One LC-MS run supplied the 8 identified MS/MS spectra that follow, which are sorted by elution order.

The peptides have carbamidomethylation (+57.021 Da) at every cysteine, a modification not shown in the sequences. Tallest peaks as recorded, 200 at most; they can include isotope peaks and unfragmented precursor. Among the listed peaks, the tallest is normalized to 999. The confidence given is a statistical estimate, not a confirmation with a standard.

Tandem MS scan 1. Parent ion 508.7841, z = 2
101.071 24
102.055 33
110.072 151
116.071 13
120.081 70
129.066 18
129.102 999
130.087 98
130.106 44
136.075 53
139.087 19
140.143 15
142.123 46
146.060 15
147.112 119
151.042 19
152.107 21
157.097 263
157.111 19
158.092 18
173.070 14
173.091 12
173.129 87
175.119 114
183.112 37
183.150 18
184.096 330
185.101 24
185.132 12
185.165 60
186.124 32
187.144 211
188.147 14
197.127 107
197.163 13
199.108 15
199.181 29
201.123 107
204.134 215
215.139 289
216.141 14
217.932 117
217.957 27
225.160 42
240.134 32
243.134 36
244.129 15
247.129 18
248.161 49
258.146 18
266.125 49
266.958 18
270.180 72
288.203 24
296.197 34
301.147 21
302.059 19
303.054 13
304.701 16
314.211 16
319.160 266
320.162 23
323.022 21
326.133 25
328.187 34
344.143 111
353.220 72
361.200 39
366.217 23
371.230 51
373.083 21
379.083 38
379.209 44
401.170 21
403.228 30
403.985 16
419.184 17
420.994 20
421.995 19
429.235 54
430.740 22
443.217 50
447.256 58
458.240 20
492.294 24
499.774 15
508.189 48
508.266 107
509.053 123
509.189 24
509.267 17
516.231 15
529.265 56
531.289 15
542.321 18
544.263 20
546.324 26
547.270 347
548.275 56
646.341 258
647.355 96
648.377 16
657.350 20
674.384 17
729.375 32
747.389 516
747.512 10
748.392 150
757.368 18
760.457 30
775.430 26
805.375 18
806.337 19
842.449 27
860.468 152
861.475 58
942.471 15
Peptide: GVITVK[Succinyl]DGK [0.99]
Protein's organism: Mus musculus
Interpreted peaks:
| m/z | ion |
|---|---|
| 129.102 | a2 |
| 130.087 | y1-NH3 |
| 130.106 | a2 iso1 |
| 139.087 | b2-H2O |
| 147.112 | y1 |
| 157.097 | b2 |
| 173.129 | internal TV-CO |
| 183.112 | internal TV-H2O |
| 186.124 | y2-H2O |
| 187.144 | internal IT-CO |
| 188.147 | internal IT-CO iso1 |
| 197.127 | internal IT-H2O |
| 201.123 | internal TV |
| 204.134 | y2 |
| 215.139 | internal IT |
| 216.141 | internal IT iso1 |
| 270.180 | b3 |
| 301.147 | y3-H2O |
| 319.160 | y3 |
| 320.162 | y3 iso1 |
| 328.187 | internal VK[Succinyl] |
| 344.143 | internal K[Succinyl]D |
| 353.220 | b4-H2O |
| 371.230 | b4 |
| 429.235 | internal TVK[Succinyl] |
| 430.740 | y7++ |
| 499.774 | p-H2O++ |
| 529.265 | y4-H2O |
| 542.321 | internal ITVK[Succinyl] |
| 544.263 | internal TVK[Succinyl]D |
| 547.270 | y4 |
| 548.275 | y4 iso1 |
| 646.341 | y5 |
| 729.375 | y6-H2O |
| 747.389 | y6 |
| 748.392 | y6 iso1 |
| 860.468 | y7 |
| 861.475 | y7 iso1 |

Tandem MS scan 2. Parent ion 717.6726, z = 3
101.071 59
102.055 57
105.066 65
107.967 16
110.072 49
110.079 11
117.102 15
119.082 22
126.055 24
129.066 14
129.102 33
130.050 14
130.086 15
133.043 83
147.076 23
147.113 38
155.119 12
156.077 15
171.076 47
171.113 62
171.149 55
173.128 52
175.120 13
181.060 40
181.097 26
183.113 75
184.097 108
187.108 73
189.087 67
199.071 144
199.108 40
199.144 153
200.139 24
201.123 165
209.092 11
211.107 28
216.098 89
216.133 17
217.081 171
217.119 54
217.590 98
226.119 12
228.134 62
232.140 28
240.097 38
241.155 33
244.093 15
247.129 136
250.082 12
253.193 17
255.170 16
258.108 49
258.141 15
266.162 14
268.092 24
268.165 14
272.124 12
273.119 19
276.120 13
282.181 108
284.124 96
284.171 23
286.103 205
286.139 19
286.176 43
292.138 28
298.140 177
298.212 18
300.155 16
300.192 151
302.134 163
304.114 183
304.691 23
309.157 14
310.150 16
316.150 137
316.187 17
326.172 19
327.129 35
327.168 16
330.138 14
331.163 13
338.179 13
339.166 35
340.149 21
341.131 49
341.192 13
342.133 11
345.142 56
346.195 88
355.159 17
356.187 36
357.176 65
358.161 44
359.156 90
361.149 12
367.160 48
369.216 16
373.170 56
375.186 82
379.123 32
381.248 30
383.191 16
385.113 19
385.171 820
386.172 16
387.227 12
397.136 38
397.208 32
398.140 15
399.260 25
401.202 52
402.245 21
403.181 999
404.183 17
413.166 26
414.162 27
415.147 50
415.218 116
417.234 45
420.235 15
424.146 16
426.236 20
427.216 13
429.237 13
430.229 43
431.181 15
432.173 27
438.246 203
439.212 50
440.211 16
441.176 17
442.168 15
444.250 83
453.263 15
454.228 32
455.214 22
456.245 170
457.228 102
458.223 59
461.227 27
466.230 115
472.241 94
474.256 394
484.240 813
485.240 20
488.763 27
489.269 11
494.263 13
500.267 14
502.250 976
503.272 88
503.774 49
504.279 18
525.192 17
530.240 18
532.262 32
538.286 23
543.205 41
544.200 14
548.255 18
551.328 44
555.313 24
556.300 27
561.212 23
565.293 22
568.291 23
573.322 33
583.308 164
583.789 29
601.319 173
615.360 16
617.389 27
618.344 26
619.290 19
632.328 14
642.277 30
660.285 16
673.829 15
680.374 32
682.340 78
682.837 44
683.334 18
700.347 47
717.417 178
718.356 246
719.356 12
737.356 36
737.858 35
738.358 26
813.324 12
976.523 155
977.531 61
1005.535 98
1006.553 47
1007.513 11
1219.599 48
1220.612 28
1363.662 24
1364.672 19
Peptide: ESSEQVQPTCPK[Succinyl]ELPGHK [0.90]
Protein's organism: Mus musculus
Interpreted peaks:
| m/z | ion |
|---|---|
| 101.071 | imm(Q) |
| 102.055 | a1 |
| 110.072 | imm(H) |
| 129.102 | y1-H2O |
| 130.086 | y1-NH3 |
| 133.043 | imm(C(cam)) |
| 147.113 | y1 |
| 189.087 | a2 |
| 199.071 | b2-H2O |
| 217.081 | b2 |
| 266.162 | y2-H2O |
| 276.120 | a3 |
| 284.171 | y2 |
| 286.103 | b3-H2O |
| 304.114 | b3 |
| 341.192 | y3 |
| 415.147 | b4-H2O |
| 420.235 | y4-H2O |
| 438.246 | y4 |
| 494.263 | y8-H2O++ |
| 503.272 | y8++ |
| 503.774 | y8++ iso1 |
| 504.279 | y8++ iso2 |
| 543.205 | b5-H2O |
| 551.328 | y5 |
| 561.212 | b5 |
| 642.277 | b6-H2O |
| 660.285 | b6 |
| 673.829 | y11-NH3++ |
| 680.374 | y6 |
| 682.340 | y11++ |
| 682.837 | y11++ iso1 |
| 683.334 | y11++ iso2 |
| 737.356 | y12-H2O++ |
| 737.858 | y12-H2O++ iso1 |
| 738.358 | y12-H2O++ iso2 |
| 1005.535 | y8 |
| 1363.662 | y11 |
| 1364.672 | y11 iso1 |

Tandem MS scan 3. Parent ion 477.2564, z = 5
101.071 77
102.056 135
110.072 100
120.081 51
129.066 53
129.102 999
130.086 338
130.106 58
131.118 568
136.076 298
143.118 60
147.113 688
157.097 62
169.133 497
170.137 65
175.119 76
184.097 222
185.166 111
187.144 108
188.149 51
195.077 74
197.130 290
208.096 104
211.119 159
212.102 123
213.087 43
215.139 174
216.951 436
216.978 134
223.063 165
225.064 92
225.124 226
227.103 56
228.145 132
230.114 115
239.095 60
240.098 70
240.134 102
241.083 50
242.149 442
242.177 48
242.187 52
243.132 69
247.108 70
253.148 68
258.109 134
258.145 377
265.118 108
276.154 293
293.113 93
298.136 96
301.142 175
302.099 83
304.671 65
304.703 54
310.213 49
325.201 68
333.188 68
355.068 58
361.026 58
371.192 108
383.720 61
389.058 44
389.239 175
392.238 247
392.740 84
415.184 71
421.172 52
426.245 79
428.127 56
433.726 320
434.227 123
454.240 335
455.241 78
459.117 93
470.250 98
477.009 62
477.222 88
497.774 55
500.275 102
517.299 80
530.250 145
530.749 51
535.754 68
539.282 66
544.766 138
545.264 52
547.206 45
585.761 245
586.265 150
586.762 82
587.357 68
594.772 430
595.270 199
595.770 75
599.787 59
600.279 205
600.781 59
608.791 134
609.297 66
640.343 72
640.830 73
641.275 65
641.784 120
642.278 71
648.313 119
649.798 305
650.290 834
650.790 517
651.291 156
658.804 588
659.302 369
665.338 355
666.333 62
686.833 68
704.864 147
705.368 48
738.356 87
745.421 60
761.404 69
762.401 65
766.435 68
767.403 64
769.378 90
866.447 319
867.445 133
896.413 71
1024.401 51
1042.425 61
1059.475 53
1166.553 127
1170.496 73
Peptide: ARPEPNPVIEGDLKPAK[Succinyl]HGTR [0.85]; alternatively ARPEPNPVIEGDLK[Succinyl]PAKHGTR [0.10]
Positional isomers that this scan does not fully resolve.
Protein's organism: Mus musculus
Interpreted peaks for the leading candidate:
| m/z | ion |
|---|---|
| 102.056 | imm(E) |
| 110.072 | imm(H) |
| 175.119 | y1 |
| 211.119 | b2-NH3 |
| 228.145 | b2 |
| 276.154 | b5++ |
| 325.201 | b3 |
| 333.188 | y3 |
| 426.245 | a4 |
| 433.726 | y7++ |
| 434.227 | y7++ iso1 |
| 454.240 | b4 |
| 455.241 | b4 iso1 |
| 470.250 | y4 |
| 497.774 | y8++ |
| 640.343 | y11++ |
| 648.313 | b6-NH3 |
| 665.338 | b6 |
| 704.864 | y12++ |
| 705.368 | y12++ iso1 |
| 761.404 | y13++ |
| 866.447 | y7 |
| 867.445 | y7 iso1 |

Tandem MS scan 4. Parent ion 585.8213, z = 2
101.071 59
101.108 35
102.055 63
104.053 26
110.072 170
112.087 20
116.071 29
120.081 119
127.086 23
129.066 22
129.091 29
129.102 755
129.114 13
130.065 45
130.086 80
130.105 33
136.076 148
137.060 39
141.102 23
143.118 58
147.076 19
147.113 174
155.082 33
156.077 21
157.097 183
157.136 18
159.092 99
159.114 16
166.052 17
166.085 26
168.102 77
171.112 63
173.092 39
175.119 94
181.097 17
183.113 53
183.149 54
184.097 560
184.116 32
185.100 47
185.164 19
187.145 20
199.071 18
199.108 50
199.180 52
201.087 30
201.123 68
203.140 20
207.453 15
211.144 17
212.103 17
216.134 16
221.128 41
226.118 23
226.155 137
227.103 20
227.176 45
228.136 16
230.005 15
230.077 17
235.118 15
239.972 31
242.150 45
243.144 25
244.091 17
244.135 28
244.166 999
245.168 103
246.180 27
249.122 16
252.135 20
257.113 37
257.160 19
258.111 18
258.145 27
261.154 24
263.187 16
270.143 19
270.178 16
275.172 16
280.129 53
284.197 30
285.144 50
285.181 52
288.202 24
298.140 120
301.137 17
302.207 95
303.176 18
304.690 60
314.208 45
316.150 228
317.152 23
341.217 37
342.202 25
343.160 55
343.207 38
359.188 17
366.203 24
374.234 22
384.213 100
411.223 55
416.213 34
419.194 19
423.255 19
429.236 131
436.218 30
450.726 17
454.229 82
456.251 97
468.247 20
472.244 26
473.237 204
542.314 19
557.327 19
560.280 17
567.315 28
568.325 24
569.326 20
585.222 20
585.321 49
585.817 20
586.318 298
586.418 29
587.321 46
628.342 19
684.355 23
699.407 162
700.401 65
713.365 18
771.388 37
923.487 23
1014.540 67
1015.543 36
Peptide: GVSK[Succinyl]ILGGDPK [0.99]
Protein's organism: Mus musculus
Interpreted peaks:
| m/z | ion |
|---|---|
| 101.108 | imm(K) |
| 129.102 | a2 |
| 130.086 | y1-NH3 |
| 147.113 | y1 |
| 157.097 | b2 |
| 216.134 | a3 |
| 226.118 | b3-H2O |
| 226.155 | y2-H2O |
| 228.136 | internal LGG |
| 230.077 | internal GGD |
| 244.166 | y2 |
| 245.168 | y2 iso1 |
| 284.197 | internal ILG |
| 341.217 | internal ILGG |
| 343.160 | internal LGGD |
| 359.188 | y3 |
| 411.223 | internal SK[Succinyl]I-H2O |
| 416.213 | y4 |
| 429.236 | internal SK[Succinyl]I |
| 454.229 | b4-H2O |
| 472.244 | b4 |
| 473.237 | y5 |
| 567.315 | b5-H2O |
| 699.407 | y7 |
| 1014.540 | y9 |
| 1015.543 | y9 iso1 |

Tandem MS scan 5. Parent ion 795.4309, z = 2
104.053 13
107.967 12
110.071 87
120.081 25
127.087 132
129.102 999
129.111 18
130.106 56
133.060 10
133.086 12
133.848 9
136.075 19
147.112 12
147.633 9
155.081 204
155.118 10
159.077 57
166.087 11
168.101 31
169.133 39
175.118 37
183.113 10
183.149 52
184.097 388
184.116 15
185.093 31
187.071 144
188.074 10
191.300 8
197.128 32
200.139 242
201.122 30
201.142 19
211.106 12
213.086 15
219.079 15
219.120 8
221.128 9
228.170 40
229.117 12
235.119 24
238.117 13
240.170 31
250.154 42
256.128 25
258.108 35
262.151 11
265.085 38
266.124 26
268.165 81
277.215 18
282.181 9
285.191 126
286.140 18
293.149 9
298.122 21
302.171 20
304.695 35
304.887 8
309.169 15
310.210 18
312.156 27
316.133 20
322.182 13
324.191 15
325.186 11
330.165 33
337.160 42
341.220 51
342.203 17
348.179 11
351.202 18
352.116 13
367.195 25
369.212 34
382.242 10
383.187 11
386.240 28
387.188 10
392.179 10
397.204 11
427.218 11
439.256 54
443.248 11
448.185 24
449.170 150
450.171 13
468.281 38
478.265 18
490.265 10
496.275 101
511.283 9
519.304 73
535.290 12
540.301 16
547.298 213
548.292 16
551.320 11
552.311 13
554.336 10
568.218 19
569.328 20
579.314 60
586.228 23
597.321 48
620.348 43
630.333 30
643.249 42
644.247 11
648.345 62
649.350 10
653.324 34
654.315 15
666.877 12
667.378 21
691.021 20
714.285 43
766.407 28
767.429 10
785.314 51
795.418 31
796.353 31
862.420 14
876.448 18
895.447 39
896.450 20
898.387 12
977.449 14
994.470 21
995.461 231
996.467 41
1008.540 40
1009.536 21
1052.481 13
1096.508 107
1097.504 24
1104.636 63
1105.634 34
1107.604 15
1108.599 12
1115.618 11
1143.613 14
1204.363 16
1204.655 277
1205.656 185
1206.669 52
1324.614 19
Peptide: DAAKPVIELYK[Succinyl]SR [0.90]
Protein's organism: Mus musculus
Interpreted peaks:
| m/z | ion |
|---|---|
| 136.075 | imm(Y) |
| 159.077 | a2 |
| 175.118 | y1 |
| 187.071 | b2 |
| 188.074 | b2 iso1 |
| 258.108 | b3 |
| 262.151 | y2 |
| 490.265 | y3 |
| 653.324 | y4 |
| 666.877 | y10++ |
| 766.407 | y5 |
| 895.447 | y6 |
| 896.450 | y6 iso1 |
| 1008.540 | y7 |
| 1009.536 | y7 iso1 |
| 1107.604 | y8 |
| 1108.599 | y8 iso1 |
| 1204.655 | y9 |
| 1205.656 | y9 iso1 |
| 1206.669 | y9 iso2 |

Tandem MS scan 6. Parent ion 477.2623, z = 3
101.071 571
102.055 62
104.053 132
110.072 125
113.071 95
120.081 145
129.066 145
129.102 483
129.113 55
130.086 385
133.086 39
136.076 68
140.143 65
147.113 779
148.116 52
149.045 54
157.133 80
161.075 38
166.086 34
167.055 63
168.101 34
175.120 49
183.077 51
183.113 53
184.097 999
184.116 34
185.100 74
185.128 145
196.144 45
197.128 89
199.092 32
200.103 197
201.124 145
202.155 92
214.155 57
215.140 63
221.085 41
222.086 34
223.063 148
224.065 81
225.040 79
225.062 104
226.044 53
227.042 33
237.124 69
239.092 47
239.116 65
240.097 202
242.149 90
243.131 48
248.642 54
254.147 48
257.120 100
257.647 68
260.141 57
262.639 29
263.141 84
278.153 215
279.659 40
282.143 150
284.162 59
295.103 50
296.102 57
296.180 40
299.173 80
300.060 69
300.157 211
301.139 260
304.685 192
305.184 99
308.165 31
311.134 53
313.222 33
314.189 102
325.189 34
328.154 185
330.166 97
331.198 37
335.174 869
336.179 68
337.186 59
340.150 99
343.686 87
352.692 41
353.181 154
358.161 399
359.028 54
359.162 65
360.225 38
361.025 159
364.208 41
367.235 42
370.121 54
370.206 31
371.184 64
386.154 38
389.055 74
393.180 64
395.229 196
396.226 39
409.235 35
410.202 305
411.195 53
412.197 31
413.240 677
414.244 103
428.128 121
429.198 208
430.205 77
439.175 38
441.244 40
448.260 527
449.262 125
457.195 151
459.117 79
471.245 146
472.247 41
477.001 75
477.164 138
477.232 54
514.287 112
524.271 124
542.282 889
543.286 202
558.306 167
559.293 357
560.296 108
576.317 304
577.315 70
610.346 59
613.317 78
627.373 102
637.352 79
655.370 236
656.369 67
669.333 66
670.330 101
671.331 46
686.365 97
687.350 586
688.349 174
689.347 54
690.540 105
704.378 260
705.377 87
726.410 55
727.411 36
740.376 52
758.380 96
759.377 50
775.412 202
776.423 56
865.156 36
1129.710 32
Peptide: LAK[Succinyl]EIAQQLGMK [0.99]
Protein's organism: Mus musculus
Interpreted peaks:
| m/z | ion |
|---|---|
| 101.071 | imm(Q) |
| 102.055 | imm(E) |
| 104.053 | imm(M) |
| 129.102 | y1-H2O |
| 130.086 | y1-NH3 |
| 147.113 | y1 |
| 148.116 | y1 iso1 |
| 157.133 | a2 |
| 185.128 | b2 |
| 200.103 | internal AQ |
| 214.155 | internal QL-CO |
| 215.140 | internal EI-CO |
| 242.149 | internal QL |
| 243.131 | internal EI |
| 260.141 | y2-H2O |
| 262.639 | b4-H2O++ |
| 278.153 | y2 |
| 299.173 | internal QLG |
| 300.157 | internal AK[Succinyl] |
| 330.166 | internal K[Succinyl]E-CO |
| 335.174 | y3 |
| 336.179 | y3 iso1 |
| 340.150 | internal K[Succinyl]E-H2O |
| 352.692 | y6++ |
| 358.161 | internal K[Succinyl]E |
| 359.162 | internal K[Succinyl]E iso1 |
| 370.206 | internal QQL |
| 395.229 | b3-H2O |
| 413.240 | b3 |
| 414.244 | b3 iso1 |
| 429.198 | internal AK[Succinyl]E |
| 430.205 | internal AK[Succinyl]E iso1 |
| 441.244 | internal IAQQ |
| 448.260 | y4 |
| 449.262 | y4 iso1 |
| 471.245 | internal K[Succinyl]EI |
| 472.247 | internal K[Succinyl]EI iso1 |
| 514.287 | a4 |
| 524.271 | b4-H2O |
| 542.282 | b4 |
| 543.286 | b4 iso1 |
| 559.293 | y5-NH3 |
| 560.296 | y5-NH3 iso1 |
| 576.317 | y5 |
| 577.315 | y5 iso1 |
| 627.373 | a5 |
| 637.352 | b5-H2O |
| 655.370 | b5 |
| 656.369 | b5 iso1 |
| 687.350 | y6-NH3 |
| 688.349 | y6-NH3 iso1 |
| 689.347 | y6-NH3 iso2 |
| 704.378 | y6 |
| 705.377 | y6 iso1 |
| 726.410 | b6 |
| 727.411 | b6 iso1 |
| 758.380 | y7-NH3 |
| 759.377 | y7-NH3 iso1 |
| 775.412 | y7 |

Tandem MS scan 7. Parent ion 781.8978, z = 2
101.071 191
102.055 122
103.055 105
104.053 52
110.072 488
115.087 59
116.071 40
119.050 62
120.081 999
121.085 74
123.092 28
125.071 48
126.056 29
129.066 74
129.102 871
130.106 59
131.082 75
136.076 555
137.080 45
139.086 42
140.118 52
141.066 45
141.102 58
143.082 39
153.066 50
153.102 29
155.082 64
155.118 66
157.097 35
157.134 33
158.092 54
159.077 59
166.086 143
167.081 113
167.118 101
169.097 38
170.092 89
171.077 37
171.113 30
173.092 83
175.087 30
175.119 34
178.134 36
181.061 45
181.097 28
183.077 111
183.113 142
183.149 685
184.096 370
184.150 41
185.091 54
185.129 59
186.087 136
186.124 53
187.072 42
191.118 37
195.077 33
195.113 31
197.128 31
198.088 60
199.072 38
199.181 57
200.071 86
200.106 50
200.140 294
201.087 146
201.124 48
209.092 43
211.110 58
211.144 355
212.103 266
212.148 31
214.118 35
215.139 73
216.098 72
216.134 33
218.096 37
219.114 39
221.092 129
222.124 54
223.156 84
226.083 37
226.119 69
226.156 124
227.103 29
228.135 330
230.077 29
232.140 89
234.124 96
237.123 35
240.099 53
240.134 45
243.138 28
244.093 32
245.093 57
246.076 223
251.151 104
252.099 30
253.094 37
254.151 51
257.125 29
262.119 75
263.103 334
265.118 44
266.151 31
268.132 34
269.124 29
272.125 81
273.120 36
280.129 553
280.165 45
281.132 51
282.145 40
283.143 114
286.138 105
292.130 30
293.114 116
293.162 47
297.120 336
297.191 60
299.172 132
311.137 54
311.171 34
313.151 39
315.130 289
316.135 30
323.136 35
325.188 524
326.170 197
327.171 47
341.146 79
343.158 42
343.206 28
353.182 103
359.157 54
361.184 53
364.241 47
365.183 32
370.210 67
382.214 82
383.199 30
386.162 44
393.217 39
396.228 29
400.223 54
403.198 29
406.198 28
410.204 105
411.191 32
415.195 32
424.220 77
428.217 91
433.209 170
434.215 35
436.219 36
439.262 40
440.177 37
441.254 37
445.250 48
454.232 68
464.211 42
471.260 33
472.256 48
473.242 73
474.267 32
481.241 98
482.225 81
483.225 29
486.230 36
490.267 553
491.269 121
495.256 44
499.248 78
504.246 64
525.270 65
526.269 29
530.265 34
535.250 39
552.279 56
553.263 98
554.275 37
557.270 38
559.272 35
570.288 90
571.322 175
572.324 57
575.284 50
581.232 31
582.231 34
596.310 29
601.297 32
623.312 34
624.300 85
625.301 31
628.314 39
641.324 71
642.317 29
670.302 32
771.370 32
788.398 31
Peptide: EANLAAAFGK[Succinyl]PINF [0.99]
Protein's organism: Mus musculus
Interpreted peaks:
| m/z | ion |
|---|---|
| 102.055 | a1 |
| 120.081 | imm(F) |
| 121.085 | imm(F) iso1 |
| 166.086 | y1 |
| 173.092 | a2 |
| 183.077 | b2-H2O |
| 201.087 | b2 |
| 214.118 | internal AAA |
| 262.119 | y2-H2O |
| 263.103 | y2-NH3 |
| 280.129 | y2 |
| 281.132 | y2 iso1 |
| 297.120 | b3-H2O |
| 299.172 | internal ANL |
| 315.130 | b3 |
| 316.135 | b3 iso1 |
| 325.188 | internal PIN |
| 361.184 | internal AAAF |
| 370.210 | internal ANLA |
| 393.217 | y3 |
| 410.204 | b4-H2O |
| 411.191 | b4-NH3 |
| 428.217 | b4 |
| 433.209 | internal FGK[Succinyl] |
| 434.215 | internal FGK[Succinyl] iso1 |
| 472.256 | y4-H2O |
| 473.242 | y4-NH3 |
| 481.241 | b5-H2O |
| 482.225 | b5-NH3 |
| 483.225 | b5-NH3 iso1 |
| 490.267 | y4 |
| 491.269 | y4 iso1 |
| 499.248 | b5 |
| 504.246 | internal AFGK[Succinyl] |
| 530.265 | internal FGK[Succinyl]P |
| 552.279 | b6-H2O |
| 553.263 | b6-NH3 |
| 570.288 | b6 |
| 623.312 | b7-H2O |
| 624.300 | b7-NH3 |
| 625.301 | b7-NH3 iso1 |
| 641.324 | b7 |
| 771.370 | b8-NH3 |
| 788.398 | b8 |

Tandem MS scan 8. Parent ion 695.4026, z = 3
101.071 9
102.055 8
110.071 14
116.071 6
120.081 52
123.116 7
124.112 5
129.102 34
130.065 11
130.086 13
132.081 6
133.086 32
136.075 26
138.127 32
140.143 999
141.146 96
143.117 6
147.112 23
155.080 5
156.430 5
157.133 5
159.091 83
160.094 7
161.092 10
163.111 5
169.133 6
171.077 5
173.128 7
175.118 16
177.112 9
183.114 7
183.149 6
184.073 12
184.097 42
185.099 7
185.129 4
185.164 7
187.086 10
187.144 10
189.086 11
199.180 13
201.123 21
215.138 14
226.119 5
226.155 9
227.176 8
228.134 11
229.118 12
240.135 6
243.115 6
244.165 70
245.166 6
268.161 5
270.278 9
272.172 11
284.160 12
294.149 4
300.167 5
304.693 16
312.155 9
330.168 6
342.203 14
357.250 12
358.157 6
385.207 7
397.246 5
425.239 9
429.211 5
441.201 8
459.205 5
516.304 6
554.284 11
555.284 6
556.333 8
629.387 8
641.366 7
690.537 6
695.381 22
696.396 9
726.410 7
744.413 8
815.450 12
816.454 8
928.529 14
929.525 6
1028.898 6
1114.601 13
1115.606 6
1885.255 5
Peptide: TSLTLLDLIWLEK[Succinyl]TIPK [0.90]
Interpreted peaks:
| m/z | ion |
|---|---|
| 102.055 | imm(E) |
| 129.102 | y1-H2O |
| 130.086 | y1-NH3 |
| 147.112 | y1 |
| 159.091 | imm(W) |
| 160.094 | imm(W) iso1 |
| 161.092 | a2 |
| 171.077 | b2-H2O |
| 189.086 | b2 |
| 226.155 | y2-H2O |
| 244.165 | y2 |
| 245.166 | y2 iso1 |
| 284.160 | b3-H2O |
| 357.250 | y3 |
| 385.207 | b4-H2O |
| 516.304 | b5 |
| 629.387 | b6 |
| 744.413 | b7 |
| 815.450 | y6 |
| 816.454 | y6 iso1 |
| 928.529 | y7 |
| 929.525 | y7 iso1 |
| 1114.601 | y8 |
| 1115.606 | y8 iso1 |

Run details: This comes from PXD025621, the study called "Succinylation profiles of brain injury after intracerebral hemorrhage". Sample species: Mus musculus. The study asks how lysine succinylation of brain proteins changes after intracerebral hemorrhage in mice. Hemorrhage was induced by collagenase injection into the left striatum, with saline-injected sham controls. Brain tissue was taken 3 days later for label-free quantitative succinylproteomics, with three biological replicates per group. The sample: strain: C57BL/6; material: brain tissue; treatment: sham (saline injection); time: 3 days after surgery; extract: succinyllysine-enriched peptides. Digest: trypsin. Spectra were acquired by HCD fragmentation; the instrument was Q Exactive HF.